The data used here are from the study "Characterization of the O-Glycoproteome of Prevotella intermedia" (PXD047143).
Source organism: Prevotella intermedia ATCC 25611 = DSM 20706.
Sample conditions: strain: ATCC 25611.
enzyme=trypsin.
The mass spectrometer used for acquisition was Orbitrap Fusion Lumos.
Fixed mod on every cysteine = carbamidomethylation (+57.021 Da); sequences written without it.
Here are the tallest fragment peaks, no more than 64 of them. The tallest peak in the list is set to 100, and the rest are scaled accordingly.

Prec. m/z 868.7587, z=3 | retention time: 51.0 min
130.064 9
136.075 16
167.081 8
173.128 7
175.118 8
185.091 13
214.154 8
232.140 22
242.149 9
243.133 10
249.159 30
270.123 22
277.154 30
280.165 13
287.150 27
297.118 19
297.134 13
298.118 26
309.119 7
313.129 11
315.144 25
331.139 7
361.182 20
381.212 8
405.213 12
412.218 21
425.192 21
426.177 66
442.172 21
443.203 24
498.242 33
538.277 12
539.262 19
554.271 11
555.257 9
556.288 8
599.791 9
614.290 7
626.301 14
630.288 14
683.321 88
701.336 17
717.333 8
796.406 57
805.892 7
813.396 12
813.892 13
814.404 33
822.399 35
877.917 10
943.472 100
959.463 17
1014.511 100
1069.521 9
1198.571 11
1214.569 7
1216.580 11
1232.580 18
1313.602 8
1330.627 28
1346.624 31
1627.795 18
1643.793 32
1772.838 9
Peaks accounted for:
- immonium Y, 136.075
- int(PS-H2O), 167.081
- y1, 175.118
- int(PS), 185.091
- int(QI-CO), 214.154
- y2, 232.140
- int(QI), 242.149
- int(IE), 243.133
- int(IY-CO), 249.159
- int(IY), 277.154
- a2, 287.150
- b2-H2O, 297.134
- b2-NH3, 298.118
- b2, 315.144
- y3, 361.182
- int(QIY), 405.213
- int(PSIN), 412.218
- b3-H2O, 425.192
- b3-NH3, 426.177
- b3, 443.203
- y4, 498.242
- b4-H2O, 538.277
- b4-NH3, 539.262
- b4, 556.288
- y5, 626.301
- int(PSINW[Dioxidation]), 630.288
- y6, 683.321
- b5-H2O, 701.336
- y7, 796.406
- y14-H2O^2+, 813.396
- y14-NH3^2+, 813.892
- y14^2+, 822.399
- y15-H2O^2+, 877.917
- y8, 943.472
- y9, 1014.511
- y10-H2O, 1214.569
- y10, 1232.580
- y11, 1346.624
- y14, 1643.793
- y15, 1772.838
Peptide matches:
#1 QWQIYIEPSINW[Dioxidation]AFLGQHEGR, highly likely
Modified residues: dioxidation on W12
Monoisotopic mass: 2603.2557 Da
Error: -0.6 ppm
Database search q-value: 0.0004
Measured neutral mass: 2603.254 Da
Order taken from the database: Q1-W2, Y5-I6, P8-I10